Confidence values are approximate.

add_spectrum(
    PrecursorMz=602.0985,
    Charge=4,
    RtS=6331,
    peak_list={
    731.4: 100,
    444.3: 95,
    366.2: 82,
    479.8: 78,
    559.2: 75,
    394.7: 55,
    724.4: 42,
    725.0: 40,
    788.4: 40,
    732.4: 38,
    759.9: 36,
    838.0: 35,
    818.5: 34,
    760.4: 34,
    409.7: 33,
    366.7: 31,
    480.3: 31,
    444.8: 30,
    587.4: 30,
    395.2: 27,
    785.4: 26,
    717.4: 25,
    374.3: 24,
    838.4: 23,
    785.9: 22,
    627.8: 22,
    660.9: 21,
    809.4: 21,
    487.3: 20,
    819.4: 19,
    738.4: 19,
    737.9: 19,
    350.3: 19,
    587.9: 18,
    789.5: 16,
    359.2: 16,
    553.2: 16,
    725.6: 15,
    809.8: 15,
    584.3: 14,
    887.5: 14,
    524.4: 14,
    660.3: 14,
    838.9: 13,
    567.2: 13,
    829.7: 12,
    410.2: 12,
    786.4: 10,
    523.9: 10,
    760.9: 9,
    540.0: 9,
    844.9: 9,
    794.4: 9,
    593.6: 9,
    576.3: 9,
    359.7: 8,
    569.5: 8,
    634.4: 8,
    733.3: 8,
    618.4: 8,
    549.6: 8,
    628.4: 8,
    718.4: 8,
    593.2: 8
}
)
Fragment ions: {"y3 +AQR": 374.3, "y4 +L": 487.3, "y5 +F": 634.4, "y6 +P": 731.4, "y6^2": 366.2, "y7 +S": 818.5, "y10^2 +DSL": 567.2, "y12^2 +SV": 660.3, "y13^2 +Q": 724.4, "y14^2 +A": 759.9, "y15^2 +V": 809.4, "y16^2 +A": 844.9, "b3 +[+304.2071]-VLT": 618.4, "b4 +V": 717.4, "b5 +A": 788.4, "b6 +V": 887.5, "b12^2": 737.9, "b13^2 +L": 794.4, "b14^2 +S": 838.0, "b4 isotope": 718.4, "y6 isotope": 732.4, "b5 isotope": 789.5, "y7 isotope": 819.4}
Interpretation: [+304.2071]-VLTVAVAQSVDSLSPFLAQR
Confidence in the match: 0.99
Modified residues: a TMTpro tag on the N-terminus
Molecular formula: C102[13C]7H182N26[15N]2O32
Theoretical neutral mass: 2404.3651 Da
Precursor error: -0.1 ppm
Source protein: Oligopeptide ABC transporter, periplasmic oligopeptide-binding protein OppA (KY5_5861c, A0A291QGP2)
Measured neutral mass: 2404.365 Da

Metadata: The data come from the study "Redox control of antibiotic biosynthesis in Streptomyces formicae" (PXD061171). The analysed material came from Streptomyces formicae. Sample details: material: whole-cell biomass; medium: SFM agar; time: 5 days growth. Proteolysis: trypsin. For these measurements the instrument was Orbitrap Eclipse and fragmentation was done by CID. Fragment tolerance: 0.5 m/z.